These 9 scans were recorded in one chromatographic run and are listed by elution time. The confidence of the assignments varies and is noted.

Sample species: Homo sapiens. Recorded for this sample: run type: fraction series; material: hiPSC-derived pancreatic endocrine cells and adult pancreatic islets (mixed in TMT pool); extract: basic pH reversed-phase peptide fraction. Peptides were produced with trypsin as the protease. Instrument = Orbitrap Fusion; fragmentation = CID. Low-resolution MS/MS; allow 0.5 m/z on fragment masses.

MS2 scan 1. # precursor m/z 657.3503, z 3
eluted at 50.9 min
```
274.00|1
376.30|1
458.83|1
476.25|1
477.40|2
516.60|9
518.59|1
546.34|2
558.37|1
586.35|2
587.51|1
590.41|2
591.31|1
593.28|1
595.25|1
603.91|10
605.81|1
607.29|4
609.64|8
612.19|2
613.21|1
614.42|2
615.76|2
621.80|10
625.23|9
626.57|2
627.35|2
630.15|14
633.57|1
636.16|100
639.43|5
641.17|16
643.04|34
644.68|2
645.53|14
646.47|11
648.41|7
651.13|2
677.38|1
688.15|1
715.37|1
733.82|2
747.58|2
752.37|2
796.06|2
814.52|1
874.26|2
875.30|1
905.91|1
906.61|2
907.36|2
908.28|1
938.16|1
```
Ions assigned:
- y11(2+), 641.17
- b5(2+), 516.60
- b7(2+), 609.64
- b9(2+), 747.58
Interpretation: (+229.16)-K(+229.16)TVEDADM(+15.99)ELTSR at M+1 (60%)
Observed mass: 1969.029 Da (M+1 peak)

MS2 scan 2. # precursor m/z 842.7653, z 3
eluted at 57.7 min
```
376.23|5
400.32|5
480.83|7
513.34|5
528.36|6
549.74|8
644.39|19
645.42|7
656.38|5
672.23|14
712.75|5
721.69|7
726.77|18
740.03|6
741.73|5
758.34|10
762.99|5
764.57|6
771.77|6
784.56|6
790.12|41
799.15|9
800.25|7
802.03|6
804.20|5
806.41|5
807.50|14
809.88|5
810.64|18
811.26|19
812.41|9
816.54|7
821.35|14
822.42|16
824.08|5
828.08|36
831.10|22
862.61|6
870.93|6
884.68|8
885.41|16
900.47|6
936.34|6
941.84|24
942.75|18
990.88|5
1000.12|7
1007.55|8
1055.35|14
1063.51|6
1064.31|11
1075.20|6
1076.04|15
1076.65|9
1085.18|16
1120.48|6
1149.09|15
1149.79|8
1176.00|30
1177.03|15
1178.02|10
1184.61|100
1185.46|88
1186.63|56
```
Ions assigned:
- y1, 376.23
- y4, 644.39
- y5, 758.34
- y13(2+), 799.15
- y15(2+), 900.47
- y17(2+), 1000.12
- y18(2+), 1064.31
- y19(2+), 1120.48
- b2, 400.32
- b3, 528.36
- b4, 656.38
- b6, 828.08
- b12(2+), 726.77
- b15(2+), 885.41
- b16(2+), 941.84
- b19(2+), 1076.04
- y13-H2O(2+), 790.12
- b6-NH3 or b14-H2O(2+), 811.26
- y4 M+1, 645.42
Interpretation: (+229.16)-GIQQATTGVSQETSENPGNK(+229.16) with a sodium ion in place of a proton (+21.982 Da); the site is not settled (90%)
Observed mass: 2525.274 Da

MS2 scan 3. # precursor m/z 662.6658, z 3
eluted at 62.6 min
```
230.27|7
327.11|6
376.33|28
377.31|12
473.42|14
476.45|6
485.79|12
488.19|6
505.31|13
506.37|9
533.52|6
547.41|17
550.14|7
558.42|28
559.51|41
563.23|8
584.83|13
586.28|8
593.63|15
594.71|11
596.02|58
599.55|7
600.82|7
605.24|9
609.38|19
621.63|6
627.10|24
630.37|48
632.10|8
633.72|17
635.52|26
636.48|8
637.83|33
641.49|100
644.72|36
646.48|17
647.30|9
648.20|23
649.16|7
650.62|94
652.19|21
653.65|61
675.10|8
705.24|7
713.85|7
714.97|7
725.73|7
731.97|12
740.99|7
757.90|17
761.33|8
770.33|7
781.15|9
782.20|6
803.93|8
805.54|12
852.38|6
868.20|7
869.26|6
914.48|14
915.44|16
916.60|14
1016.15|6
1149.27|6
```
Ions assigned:
- y1, 376.33
- y2, 505.31
- y3, 652.19
- y10(2+), 713.85
- b3, 558.42
- y6-H2O(2+), 476.45
- b9-H2O(2+), 593.63
Interpretation: (+229.16)-NTLPDMNTSEM(+15.99)EK(+229.16) at M+2 (70%); else (+229.16)-NTLPDM(+15.99)NTSEMEK(+229.16) at M+2 (15%); else (+229.16)-NTLPDMN(+0.98)TSEM(+15.99)EK(+229.16) at M+1 (5%)
Observed mass: 1984.976 Da (M+2 peak)

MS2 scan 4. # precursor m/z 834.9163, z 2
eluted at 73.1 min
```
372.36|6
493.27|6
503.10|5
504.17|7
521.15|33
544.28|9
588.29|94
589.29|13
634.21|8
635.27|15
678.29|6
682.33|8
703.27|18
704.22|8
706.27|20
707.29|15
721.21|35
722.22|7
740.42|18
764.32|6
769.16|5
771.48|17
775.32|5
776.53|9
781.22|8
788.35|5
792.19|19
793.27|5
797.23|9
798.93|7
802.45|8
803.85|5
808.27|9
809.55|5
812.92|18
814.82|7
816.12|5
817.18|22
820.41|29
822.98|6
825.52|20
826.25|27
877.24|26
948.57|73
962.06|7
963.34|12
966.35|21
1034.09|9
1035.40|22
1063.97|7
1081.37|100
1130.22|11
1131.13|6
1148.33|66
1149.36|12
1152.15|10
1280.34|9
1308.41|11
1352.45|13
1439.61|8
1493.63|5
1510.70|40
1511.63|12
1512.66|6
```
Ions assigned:
- y5, 588.29
- y6, 703.27
- y8, 963.34
- y10, 1148.33
- y12, 1352.45
- b3, 521.15
- b4, 635.27
- b5, 706.27
- b7, 966.35
- b8, 1081.37
- b10, 1280.34
- b3-H2O, 503.10
- b3-NH3, 504.17
- a3, 493.27
- a5, 678.29
- y5 M+1, 589.29
- y6 M+1, 704.22
- y10 M+1, 1149.36
Interpretation: (+229.16)-SGFNAMEDAQTLR (99%)
Modifications: a TMT 6/10/11-plex tag on the N-terminus | Observed mass: 1667.818 Da

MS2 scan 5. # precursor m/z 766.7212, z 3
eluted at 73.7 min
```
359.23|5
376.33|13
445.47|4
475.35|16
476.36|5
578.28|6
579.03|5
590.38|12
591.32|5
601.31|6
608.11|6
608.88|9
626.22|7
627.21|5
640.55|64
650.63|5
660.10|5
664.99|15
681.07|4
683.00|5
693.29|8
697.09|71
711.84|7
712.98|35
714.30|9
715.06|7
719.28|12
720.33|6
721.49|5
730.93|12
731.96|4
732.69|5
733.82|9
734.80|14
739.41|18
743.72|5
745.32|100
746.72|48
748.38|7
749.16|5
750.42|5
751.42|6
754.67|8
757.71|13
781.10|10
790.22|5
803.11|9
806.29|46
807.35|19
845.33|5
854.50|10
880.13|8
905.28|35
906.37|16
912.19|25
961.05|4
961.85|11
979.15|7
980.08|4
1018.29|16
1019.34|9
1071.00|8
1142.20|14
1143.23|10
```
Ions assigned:
- y1, 376.33
- y2, 475.35
- y3, 590.38
- y4, 719.28
- y5, 806.29
- y6, 905.28
- y7, 1018.29
- y11(2+), 730.93
- y13(2+), 803.11
- b4, 693.29
- b9, 1142.20
- b10(2+), 640.55
- b11(2+), 697.09
- b12(2+), 746.72
- b14(2+), 854.50
- b15(2+), 912.19
- b16(2+), 961.85
- y2 M+1, 476.36
- y3 M+1, 591.32
- y4 M+1, 720.33
- y5 M+1, 807.35
- y6 M+1, 906.37
- y7 M+1, 1019.34
- b9 M+1, 1143.23
Interpretation: (+229.16)-SNM(+15.99)DGSAAYHLVSEDVK(+229.16) at M+1 (98%)
Modifications: a TMT 6/10/11-plex tag on the N-terminus, oxidation on M3 and a TMT 6/10/11-plex tag on K17 | Observed mass: 2297.142 Da (M+1 peak)

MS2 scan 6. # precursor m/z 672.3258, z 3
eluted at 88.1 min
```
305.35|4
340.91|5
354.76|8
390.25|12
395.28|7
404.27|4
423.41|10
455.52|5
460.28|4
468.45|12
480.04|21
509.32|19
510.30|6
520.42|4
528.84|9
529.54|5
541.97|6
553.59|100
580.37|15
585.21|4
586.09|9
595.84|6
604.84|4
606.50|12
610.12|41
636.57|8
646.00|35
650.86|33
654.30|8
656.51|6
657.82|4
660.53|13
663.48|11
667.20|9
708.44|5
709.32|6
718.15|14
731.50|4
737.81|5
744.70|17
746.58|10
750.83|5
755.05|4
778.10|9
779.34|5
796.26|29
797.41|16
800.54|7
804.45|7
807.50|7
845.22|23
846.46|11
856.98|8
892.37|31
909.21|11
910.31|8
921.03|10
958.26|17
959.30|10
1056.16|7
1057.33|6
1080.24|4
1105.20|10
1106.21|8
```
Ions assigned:
- y3, 395.28
- y4, 509.32
- y5, 580.37
- y6, 667.20
- y7, 796.26
- y8, 909.21
- y9(2+), 528.84
- y10(2+), 585.21
- b1, 390.25
- b6, 845.22
- b7, 958.26
- b8(2+), 553.59
- b9(2+), 610.12
- b14(2+), 892.37
- b11(2+) or a5, 718.15
- y4 M+1, 510.30
- y7 M+1, 797.41
- b7 M+1, 959.30
Interpretation: (+229.16)-C(+57.02)PGSDVIM(+15.99)IESANYGR at M+1 (99%)
Modifications: a TMT 6/10/11-plex tag on the N-terminus, carbamidomethylation on C1 and oxidation on M8 | Observed mass: 2013.956 Da (M+1 peak)

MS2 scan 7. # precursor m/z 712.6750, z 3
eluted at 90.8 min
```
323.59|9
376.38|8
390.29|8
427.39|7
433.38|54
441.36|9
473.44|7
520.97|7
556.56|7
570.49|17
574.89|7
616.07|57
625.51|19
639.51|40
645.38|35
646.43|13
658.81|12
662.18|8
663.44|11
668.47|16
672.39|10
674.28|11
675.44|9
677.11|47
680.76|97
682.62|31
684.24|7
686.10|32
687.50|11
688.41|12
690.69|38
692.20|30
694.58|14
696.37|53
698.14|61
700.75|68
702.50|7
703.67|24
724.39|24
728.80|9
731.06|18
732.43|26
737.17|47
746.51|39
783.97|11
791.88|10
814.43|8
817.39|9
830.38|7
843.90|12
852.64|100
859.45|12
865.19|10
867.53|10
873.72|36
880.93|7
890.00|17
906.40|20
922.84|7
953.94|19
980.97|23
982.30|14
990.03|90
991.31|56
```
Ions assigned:
- y1, 376.38
- y2, 433.38
- y4, 645.38
- y6, 859.45
- y9(2+), 616.07
- y10(2+), 680.76
- y12(2+), 817.39
- y13(2+), 873.72
- b1, 390.29
- b3, 663.44
- b5, 906.40
- b8(2+), 639.51
- b12(2+), 852.64
- b13(2+), 880.93
- y11(2+) or b10-H2O(2+), 737.17
- y5 or b10(2+), 746.51
- y4 M+1, 646.43
Interpretation: (+229.16)-C(+57.02)LC(+57.02)NEGYELTPDGK(+229.16) with a sodium ion in place of a proton (+21.982 Da); the site is not settled (90%)
Observed mass: 2135.003 Da

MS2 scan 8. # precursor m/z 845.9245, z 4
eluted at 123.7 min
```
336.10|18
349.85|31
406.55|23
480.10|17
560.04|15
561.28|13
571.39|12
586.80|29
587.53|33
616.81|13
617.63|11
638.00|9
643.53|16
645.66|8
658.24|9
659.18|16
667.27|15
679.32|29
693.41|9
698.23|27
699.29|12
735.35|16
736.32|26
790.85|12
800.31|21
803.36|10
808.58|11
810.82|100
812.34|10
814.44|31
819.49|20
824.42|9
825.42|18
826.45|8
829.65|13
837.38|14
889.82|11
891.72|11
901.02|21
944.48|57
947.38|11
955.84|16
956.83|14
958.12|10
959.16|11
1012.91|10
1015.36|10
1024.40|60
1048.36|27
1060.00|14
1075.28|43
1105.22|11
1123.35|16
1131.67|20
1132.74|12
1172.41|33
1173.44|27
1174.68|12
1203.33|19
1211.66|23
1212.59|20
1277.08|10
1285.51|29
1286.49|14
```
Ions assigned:
- y5, 825.42
- y7, 1075.28
- y8, 1172.41
- y8(2+), 586.80
- y11(2+), 735.35
- y14(2+), 901.02
- y15(2+), 944.48
- y16(2+), 1024.40
- b4, 698.23
- b4(2+), 349.85
- b6, 958.12
- b8(2+), 616.81
- b9(2+), 667.27
- b15(2+), 1012.91
- b16(2+), 1048.36
- b17(2+), 1105.22
- b11(2+) or y12-H2O(2+), 790.85
- y9 or y20(2+), 1285.51
- b4 M+1, 699.29
- y5 M+1, 826.45
- y8 M+1, 1173.44
Interpretation: (+229.16)-NC(+57.02)GHIFC(+57.02)NTC(+57.02)SSN(+0.98)ELALPSYPK(+229.16)PVR (65%); else (+229.16)-NC(+57.02)GHIFC(+57.02)NTC(+57.02)SSNELALPSYPK(+229.16)PVR at M+1 (30%)
Deamidation and a 13C precursor both add about 1 Da.
Observed mass: 3379.669 Da

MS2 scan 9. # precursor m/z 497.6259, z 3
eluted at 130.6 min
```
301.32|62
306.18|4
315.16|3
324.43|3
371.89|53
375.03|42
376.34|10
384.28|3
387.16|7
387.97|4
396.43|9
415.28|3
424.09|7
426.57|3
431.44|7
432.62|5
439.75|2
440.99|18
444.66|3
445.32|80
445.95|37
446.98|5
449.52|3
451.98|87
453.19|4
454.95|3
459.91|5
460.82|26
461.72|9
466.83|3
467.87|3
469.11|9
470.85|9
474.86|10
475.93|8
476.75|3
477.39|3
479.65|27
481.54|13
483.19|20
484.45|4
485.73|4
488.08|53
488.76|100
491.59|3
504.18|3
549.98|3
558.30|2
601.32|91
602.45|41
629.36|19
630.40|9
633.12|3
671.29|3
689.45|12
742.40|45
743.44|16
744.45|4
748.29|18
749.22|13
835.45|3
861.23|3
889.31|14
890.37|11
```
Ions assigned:
- y4, 504.18
- y5, 601.32
- y5(2+), 301.32
- y6, 748.29
- b2, 415.28
- b4, 629.36
- b5, 742.40
- b5(2+), 371.89
- b6, 889.31
- b6(2+), 445.32
- a2, 387.16
- y3 or y6(2+), 375.03
- y8(2+) or a3, 488.08
- y5 M+1, 602.45
- b4 M+1, 630.40
- b5 M+1, 743.44
Interpretation: (+229.16)-NATLLFPESIR at M+1 (65%); else (+229.16)-ASLQLPM(+15.99)EK(+229.16) (35%)
Another sequence also explains some of the peaks.
Observed mass: 1489.856 Da (M+1 peak)